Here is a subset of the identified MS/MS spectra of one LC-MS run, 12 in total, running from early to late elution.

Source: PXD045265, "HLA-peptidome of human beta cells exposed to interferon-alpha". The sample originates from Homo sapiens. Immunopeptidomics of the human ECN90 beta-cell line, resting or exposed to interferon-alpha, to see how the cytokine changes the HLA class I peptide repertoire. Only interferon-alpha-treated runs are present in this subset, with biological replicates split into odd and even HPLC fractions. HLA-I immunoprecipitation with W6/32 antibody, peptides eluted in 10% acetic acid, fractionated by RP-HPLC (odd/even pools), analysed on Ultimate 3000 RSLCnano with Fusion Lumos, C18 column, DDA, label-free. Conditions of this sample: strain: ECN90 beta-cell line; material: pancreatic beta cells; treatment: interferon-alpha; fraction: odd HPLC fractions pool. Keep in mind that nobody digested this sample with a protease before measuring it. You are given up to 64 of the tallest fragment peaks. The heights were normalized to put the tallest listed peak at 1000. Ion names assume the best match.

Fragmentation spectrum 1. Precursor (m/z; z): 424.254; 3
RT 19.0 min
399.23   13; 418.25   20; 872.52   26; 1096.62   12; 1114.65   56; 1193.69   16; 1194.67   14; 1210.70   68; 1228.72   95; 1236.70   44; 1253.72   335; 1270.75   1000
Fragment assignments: 1270.75 precursor, 1114.65 y8, 872.52 y6, 418.25 precursor-H2O^3, 399.23 b3, 1096.62 b8
Ranking:
- RLEERKRQR [good, 90%]
Backbone bonds with an ion: 3 of 8; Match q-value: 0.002; Measured neutral mass: 1269.740 Da; Stretches of unproven order: L2-E3, E4-Q8

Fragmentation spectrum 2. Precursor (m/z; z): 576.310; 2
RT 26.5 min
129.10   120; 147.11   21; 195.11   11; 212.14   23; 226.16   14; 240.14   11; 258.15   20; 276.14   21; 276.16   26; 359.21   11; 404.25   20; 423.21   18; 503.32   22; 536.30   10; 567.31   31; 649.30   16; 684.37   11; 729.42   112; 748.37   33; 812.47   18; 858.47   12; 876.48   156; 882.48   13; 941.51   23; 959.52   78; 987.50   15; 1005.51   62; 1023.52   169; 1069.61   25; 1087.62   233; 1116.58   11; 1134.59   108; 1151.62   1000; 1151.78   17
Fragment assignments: 1151.62 precursor, 1023.52 y8, 876.48 y7, 129.10 y1-H2O, 729.42 y6, 959.52 y8-CH4SO, 1005.51 b8, 748.37 b6, 567.31 precursor-H2O^2, 276.16 y2, 212.14 b2-CH4SO, 941.51 b8-CH4SO, 503.32 y4, 147.11 y1, 276.14 b2, 258.15 y2-H2O, 404.25 y3, 812.47 b7-CH4SO, 423.21 b3, 649.30 b5, 987.50 b8-H2O, 858.47 y7-H2O, 684.37 b6-CH4SO, 359.21 b3-CH4SO
Ranking:
- KM(+15.99)FPEVKEK [firm, 99%]
Backbone bonds with an ion: 7 of 8; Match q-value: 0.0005; Measured neutral mass: 1150.605 Da; Stretches of unproven order: P4-E5

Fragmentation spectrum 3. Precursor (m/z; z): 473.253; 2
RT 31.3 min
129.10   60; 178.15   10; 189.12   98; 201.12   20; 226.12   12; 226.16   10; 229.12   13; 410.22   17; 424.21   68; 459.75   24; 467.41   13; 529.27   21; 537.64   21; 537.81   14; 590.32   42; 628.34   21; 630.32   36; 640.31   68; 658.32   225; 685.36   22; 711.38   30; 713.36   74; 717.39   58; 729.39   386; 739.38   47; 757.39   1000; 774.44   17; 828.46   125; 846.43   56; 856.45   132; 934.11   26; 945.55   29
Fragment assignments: 757.39 b7, 729.39 a7, 658.32 b6, 856.45 b8, 828.46 a8, 189.12 y2, 640.31 b6-H2O, 717.39 y7, 846.43 y8, 739.38 b7-H2O, 630.32 a6, 201.12 a2, 229.12 b2
Ranking:
- VEDRGTVVA [firm, 99%]
Backbone bonds with an ion: 5 of 8; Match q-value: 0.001; Measured neutral mass: 944.491 Da; Stretches of unproven order: D3-T6

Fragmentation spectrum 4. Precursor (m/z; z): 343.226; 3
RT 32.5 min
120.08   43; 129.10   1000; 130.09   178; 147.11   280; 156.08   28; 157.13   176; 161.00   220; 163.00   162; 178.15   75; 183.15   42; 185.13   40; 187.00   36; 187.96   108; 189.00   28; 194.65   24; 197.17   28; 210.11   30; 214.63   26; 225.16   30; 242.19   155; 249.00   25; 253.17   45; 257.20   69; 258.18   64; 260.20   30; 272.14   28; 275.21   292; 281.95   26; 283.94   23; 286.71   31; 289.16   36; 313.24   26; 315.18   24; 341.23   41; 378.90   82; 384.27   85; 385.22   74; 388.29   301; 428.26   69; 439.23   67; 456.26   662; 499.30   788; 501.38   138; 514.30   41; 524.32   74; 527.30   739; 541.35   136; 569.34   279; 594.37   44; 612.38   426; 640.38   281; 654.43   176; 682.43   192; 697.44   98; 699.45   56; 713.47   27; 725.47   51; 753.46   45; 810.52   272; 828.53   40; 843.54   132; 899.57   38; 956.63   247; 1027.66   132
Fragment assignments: 129.10 y1-H2O, 499.30 a5, 527.30 b5, 456.26 b4, 612.38 a6, 388.29 y3, 275.21 y2, 640.38 b6, 147.11 y1, 956.63 y8, 130.09 y1-NH3, 157.13 a2, 242.19 int LK, 501.38 y4, 843.54 y7, 1027.66 precursor, 385.22 int LRD, 428.26 a4, 257.20 y2-H2O, 439.23 b4-NH3, 258.18 y2-NH3, 725.47 a7, 753.46 b7, 341.23 b3, 185.13 b2, 286.71 y5^2, 272.14 int RD, 313.24 a3, 194.65 y3^2
Ranking:
- ALRDALLKK [firm, 99%]
Backbone bonds with an ion: 8 of 8; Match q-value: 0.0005; Measured neutral mass: 1026.656 Da; Stretches of unproven order: none

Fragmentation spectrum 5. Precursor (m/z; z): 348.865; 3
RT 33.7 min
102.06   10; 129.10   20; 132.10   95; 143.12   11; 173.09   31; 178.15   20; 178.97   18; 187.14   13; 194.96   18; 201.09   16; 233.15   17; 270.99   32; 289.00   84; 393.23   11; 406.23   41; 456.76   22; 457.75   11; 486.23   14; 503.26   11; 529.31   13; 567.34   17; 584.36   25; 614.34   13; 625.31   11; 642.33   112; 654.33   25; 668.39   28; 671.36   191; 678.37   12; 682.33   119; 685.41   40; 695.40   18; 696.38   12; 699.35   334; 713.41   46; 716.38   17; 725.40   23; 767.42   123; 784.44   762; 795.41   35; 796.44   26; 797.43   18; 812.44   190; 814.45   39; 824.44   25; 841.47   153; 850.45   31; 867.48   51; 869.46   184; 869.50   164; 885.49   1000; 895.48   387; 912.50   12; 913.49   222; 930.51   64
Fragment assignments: 885.49 a8, 784.44 a7, 895.48 b8-H2O, 699.35 b6, 913.49 b8, 671.36 a6, 812.44 b7, 682.33 b6-NH3, 642.33 b5, 132.10 y1, 795.41 b7-NH3, 173.09 a2, 233.15 y2, 201.09 b2, 486.23 b4, 614.34 a5, 625.31 b5-NH3, 102.06 E immonium
Ranking:
- AERERGITI [good, 95%]
Backbone bonds with an ion: 6 of 8; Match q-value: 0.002; Measured neutral mass: 1043.573 Da; Stretches of unproven order: A1-E2, R3-E4

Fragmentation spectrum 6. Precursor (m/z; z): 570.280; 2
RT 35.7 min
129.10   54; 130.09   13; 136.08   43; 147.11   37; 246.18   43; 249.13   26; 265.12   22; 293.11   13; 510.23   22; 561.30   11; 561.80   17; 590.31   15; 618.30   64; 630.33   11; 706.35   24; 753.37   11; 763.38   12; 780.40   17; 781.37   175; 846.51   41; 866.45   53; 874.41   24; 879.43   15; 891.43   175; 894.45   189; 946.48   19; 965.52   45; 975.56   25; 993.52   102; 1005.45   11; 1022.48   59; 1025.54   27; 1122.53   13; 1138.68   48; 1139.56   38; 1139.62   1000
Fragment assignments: 891.43 b8, 1022.48 b9, 1139.56 precursor, 249.13 y2, 706.35 b6, 874.41 b8-NH3, 510.23 b4, 763.38 b7, 630.33 y6, 1005.45 b9-NH3
Ranking:
- KEHDPVGQMV [good, 90%]
Backbone bonds with an ion: 5 of 9; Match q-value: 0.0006; Measured neutral mass: 1138.545 Da; Stretches of unproven order: K1-D4, P5-V6

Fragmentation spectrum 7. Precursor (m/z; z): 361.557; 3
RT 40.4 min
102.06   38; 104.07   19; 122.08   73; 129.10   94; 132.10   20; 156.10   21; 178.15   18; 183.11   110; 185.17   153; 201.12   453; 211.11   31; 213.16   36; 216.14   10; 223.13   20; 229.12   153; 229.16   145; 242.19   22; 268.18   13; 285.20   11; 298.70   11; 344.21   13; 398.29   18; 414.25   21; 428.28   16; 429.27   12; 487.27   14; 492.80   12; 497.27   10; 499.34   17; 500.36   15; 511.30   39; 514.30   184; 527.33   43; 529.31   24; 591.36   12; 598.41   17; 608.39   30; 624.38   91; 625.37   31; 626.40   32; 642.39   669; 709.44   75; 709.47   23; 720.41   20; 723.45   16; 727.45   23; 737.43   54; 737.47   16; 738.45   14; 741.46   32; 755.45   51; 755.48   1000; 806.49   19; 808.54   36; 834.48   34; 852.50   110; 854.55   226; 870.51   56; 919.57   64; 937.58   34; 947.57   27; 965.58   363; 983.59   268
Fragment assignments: 755.48 y6, 642.39 y5, 201.12 a2, 965.58 y8-H2O, 983.59 y8, 854.55 y7, 514.30 y4, 229.12 b2, 185.17 int VL-CO, 229.16 y2, 624.38 y5-H2O, 527.33 int LKRE, 511.30 int KREP, 102.06 E immonium, 213.16 int VL, 625.37 y5-NH3, 211.11 b2-H2O, 242.19 int LK, 414.25 int KRE, 132.10 y1, 398.29 int LKR, 737.47 y6-H2O, 738.45 y6-NH3, 285.20 int KR, 497.27 y4-NH3
Ranking:
- VEVLKREPL [firm, 99%]
Backbone bonds with an ion: 7 of 8; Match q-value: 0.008; Measured neutral mass: 1081.649 Da; Stretches of unproven order: R6-E7

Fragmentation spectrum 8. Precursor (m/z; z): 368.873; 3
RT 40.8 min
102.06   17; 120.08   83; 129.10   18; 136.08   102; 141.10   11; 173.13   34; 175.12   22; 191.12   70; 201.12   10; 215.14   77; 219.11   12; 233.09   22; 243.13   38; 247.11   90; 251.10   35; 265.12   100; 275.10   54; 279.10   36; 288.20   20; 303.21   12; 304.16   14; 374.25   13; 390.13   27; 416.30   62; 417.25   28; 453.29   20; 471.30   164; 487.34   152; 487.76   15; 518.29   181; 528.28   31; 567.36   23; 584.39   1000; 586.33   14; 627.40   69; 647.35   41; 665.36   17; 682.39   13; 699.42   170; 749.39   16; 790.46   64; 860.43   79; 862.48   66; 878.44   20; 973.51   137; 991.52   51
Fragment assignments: 584.39 y5, 699.42 y6, 487.34 y4, 973.51 b8, 136.08 Y immonium, 215.14 a2, 862.48 y7, 416.30 y3, 991.52 y8, 243.13 b2, 279.10 int YD, 251.10 int YD-CO, 567.36 y5-NH3, 453.29 int PAKR, 288.20 y2, 102.06 E immonium, 682.39 y6-NH3
Ranking:
- LEYDPAKRI [firm, 99%]
Backbone bonds with an ion: 8 of 8; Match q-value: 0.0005; Measured neutral mass: 1103.597 Da; Stretches of unproven order: none

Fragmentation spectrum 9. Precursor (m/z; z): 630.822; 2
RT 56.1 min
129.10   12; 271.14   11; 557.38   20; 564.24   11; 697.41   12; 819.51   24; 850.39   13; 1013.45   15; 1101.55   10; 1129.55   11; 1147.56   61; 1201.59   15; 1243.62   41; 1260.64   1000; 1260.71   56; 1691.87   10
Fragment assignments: 1260.64 precursor, 1013.45 b7-NH3, 850.39 b6-NH3, 697.41 y5, 1129.55 b8, 564.24 b4, 1101.55 a8
Ranking:
- REYDRFYVI [good, 90%]
Backbone bonds with an ion: 2 of 8; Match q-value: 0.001; Measured neutral mass: 1259.629 Da; Stretches of unproven order: R1-D4, R5-V8

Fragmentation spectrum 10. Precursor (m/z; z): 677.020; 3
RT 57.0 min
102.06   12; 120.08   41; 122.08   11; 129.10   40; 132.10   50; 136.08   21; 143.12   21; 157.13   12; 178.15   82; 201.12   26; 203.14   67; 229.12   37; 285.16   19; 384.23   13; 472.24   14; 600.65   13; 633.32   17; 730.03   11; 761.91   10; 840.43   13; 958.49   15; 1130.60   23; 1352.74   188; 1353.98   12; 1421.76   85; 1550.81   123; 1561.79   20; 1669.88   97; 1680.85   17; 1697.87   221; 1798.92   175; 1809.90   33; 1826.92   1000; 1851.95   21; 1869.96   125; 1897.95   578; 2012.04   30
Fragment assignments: 1826.92 b15, 1897.95 b16, 1697.87 b14, 1798.92 a15, 1869.96 a16, 1550.81 b13, 1669.88 a14, 1421.76 b12, 203.14 y2, 132.10 y1, 120.08 F immonium, 229.12 int ID, 1809.90 b15-NH3, 201.12 int ID-CO, 1680.85 b14-NH3, 840.43 b14-H2O^2, 102.06 E immonium
Ranking:
- (-17.03)-QIRQGNTKQRIDEFEAL [good, 90%]
Backbone bonds with an ion: 5 of 16; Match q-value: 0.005; Measured neutral mass: 2028.038 Da; Stretches of unproven order: Q1-D12

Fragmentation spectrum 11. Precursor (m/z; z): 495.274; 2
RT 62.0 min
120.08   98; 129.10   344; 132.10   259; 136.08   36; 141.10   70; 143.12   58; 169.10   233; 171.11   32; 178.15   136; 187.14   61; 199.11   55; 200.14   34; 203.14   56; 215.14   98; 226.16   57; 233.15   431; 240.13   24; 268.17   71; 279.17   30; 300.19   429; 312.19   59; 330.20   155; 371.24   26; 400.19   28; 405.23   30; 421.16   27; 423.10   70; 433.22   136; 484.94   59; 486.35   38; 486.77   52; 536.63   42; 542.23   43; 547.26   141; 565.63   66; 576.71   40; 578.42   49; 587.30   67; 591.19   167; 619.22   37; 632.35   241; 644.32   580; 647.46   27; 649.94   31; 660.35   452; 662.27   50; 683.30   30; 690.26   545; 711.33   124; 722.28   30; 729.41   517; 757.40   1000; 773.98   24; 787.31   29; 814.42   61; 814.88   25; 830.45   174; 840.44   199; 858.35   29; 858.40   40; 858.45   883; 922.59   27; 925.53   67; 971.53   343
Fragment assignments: 757.40 b6, 858.45 b7, 729.41 a6, 660.35 b5, 233.15 y2, 132.10 y1, 632.35 a5, 840.44 b7-H2O, 830.45 a7, 330.20 y3, 547.26 b4, 120.08 F immonium, 215.14 y2-H2O, 312.19 y3-H2O, 199.11 int PT, 171.11 int PT-CO, 400.19 b3
Ranking:
- RENFIPTI [firm, 99%]
Backbone bonds with an ion: 5 of 7; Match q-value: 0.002; Measured neutral mass: 988.533 Da; Stretches of unproven order: R1-N3

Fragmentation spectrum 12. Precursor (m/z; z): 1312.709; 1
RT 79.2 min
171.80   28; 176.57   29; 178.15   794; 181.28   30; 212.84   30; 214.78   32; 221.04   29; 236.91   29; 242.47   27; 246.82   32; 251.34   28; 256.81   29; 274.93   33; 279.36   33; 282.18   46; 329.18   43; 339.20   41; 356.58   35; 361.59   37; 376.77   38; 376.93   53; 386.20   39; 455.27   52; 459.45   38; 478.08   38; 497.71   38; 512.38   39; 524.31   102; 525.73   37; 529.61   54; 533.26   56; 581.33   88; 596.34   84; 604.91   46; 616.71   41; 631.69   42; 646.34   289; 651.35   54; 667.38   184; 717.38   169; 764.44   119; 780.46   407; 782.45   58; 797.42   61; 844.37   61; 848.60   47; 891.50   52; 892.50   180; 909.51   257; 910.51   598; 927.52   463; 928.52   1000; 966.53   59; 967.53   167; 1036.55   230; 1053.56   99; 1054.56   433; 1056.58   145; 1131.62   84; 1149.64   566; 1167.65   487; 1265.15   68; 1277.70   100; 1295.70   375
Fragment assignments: 927.52 y9, 780.46 b8, 646.34 y6, 909.51 b9, 667.38 b7, 717.38 y7, 524.31 int PLALE, 1053.56 b11, 581.33 int PLALEG, 596.34 b6, 966.53 b10, 533.26 y5, 891.50 b9-H2O, 282.18 int PLA, 329.18 y3-H2O, 339.20 int LQP, 386.20 b4
Ranking:
- GSLQPLALEGSLQ [firm, 99%]
Backbone bonds with an ion: 7 of 12; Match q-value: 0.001; Measured neutral mass: 1311.702 Da; Stretches of unproven order: G1-Q4, P5-L6, L12-Q13